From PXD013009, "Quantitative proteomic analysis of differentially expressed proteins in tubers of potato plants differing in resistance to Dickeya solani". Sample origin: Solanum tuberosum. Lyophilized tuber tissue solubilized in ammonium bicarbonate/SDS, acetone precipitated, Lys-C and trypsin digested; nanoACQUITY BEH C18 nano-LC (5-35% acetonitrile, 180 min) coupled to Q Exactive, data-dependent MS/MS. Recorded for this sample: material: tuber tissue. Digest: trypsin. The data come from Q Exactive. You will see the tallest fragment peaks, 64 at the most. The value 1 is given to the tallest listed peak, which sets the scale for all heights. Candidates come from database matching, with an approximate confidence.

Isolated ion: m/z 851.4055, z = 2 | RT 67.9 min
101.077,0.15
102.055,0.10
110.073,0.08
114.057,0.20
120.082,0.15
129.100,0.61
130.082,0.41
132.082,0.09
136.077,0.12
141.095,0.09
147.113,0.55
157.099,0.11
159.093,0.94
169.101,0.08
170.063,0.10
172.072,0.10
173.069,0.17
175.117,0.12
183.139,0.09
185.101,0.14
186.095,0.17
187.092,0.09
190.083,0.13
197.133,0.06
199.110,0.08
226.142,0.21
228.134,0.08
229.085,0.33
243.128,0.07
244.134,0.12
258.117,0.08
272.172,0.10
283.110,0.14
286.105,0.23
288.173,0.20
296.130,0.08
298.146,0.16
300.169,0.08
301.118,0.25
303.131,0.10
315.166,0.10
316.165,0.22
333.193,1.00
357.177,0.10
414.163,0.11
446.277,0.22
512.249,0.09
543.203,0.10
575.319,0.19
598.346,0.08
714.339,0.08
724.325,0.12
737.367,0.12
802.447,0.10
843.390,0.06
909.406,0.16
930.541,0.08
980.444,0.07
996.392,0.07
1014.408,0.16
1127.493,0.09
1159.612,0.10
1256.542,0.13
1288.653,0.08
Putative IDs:
#1 (ac)-ADGQENDKNIEIWK | 99%
Modified residues: acetylation on the N-terminus
Elemental formula: C73H112N20O27
Mass error: -2.4 ppm
Intensity explained: 49%
Cleavages seen: 12 of 13
Neutral mass: 1700.796 Da
Peak assignments: 102.055 = Imm-E, 114.057 = b1, 147.113 = y1, 159.093 = Imm-W, 228.134 = int. NI, 229.085 = b2, 286.105 = b3, 300.169 = int. IW, 316.165 = y2-NH3, 333.193 = y2, 357.177 = int. NIE, 414.163 = b4, 446.277 = y3, 543.203 = b5, 575.319 = y4, 737.367 = y12++, 802.447 = y6, 930.541 = y7, 1014.408 = b9, 1127.493 = b10, 1159.612 = y9, 1256.542 = b11, 1288.653 = y10